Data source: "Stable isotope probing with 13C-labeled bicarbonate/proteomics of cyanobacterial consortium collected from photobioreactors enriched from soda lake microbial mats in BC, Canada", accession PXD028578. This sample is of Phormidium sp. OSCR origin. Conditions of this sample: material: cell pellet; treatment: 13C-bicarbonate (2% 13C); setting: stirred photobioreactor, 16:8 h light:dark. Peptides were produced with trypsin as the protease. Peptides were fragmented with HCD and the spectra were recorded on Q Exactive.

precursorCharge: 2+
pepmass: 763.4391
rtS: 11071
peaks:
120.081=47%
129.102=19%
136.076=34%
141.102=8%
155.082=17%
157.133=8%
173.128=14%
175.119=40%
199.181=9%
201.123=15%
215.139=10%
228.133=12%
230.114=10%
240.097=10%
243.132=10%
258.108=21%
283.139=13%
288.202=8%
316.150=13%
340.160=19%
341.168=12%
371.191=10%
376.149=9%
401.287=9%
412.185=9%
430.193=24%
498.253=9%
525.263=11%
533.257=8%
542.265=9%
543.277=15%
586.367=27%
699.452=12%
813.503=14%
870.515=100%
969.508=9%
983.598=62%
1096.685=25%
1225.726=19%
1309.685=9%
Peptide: ATQELLGNLGQLLR
Posterior probability: 0.99
Lower-ranked matches: n/a
Modified residues: none
Formula: C66H116N20O21
Calculated monoisotopic mass: 1524.8624 Da
Precursor error: +0.8 ppm
Explained intensity: 64%
Bonds covered: 9 of 13
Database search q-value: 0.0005
Measured neutral mass: 1524.864 Da
Annotation: {"b2-H2O": 155.08, "y1": 175.12, "int EL-CO": 215.14, "int NL": 228.13, "int TQ": 230.11, "int QE-H2O": 240.10, "int EL": 243.13, "int QE": 258.11, "b3-H2O": 283.14, "y2": 288.20, "int QEL": 371.19, "y3": 401.29, "b4-H2O": 412.19, "b4": 430.19, "b5-H2O": 525.26, "b5": 543.28, "y5": 586.37, "y6": 699.45, "y8": 870.52, "y9": 983.60, "y10": 1096.69, "y11": 1225.73}